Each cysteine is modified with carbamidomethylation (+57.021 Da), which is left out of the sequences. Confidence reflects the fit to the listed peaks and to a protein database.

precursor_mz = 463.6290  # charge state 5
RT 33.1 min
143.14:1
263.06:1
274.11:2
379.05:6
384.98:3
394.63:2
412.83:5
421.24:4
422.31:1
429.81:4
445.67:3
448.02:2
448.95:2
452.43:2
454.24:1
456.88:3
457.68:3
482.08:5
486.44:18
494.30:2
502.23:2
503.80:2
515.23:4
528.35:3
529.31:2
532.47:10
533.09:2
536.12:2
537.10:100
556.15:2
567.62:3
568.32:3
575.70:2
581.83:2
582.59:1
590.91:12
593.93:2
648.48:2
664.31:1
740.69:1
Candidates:
1. GLSDKQREEHYFCKDFVR, 0.99
Monoisotopic mass: 2313.0960 Da
Precursor error: +5.4 ppm
Backbone bonds with an ion: 6 of 17
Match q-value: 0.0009
Organism: Homo sapiens
Stretches of unproven order: G1-H10, C13-K14, V17-R18
Explained peaks: y2 +VR (274.11) | y3 +F (421.24) | y4 +D (536.12) | y6^2 +CK (412.83) | y7^2 +F (486.44) | b10^2 (590.91) | y3 M+1 (422.31)

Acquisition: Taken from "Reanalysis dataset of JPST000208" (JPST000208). The sample comes from Homo sapiens. Sample conditions: material: cultured cells; health: colorectal cancer; mixed cell lines: SW480 (non-metastatic) and SW620 (metastatic). Proteins were subjected to digestion with trypsin. These spectra were measured on LTQ Orbitrap Velos. The fragment scans are low resolution (about ±0.5 m/z).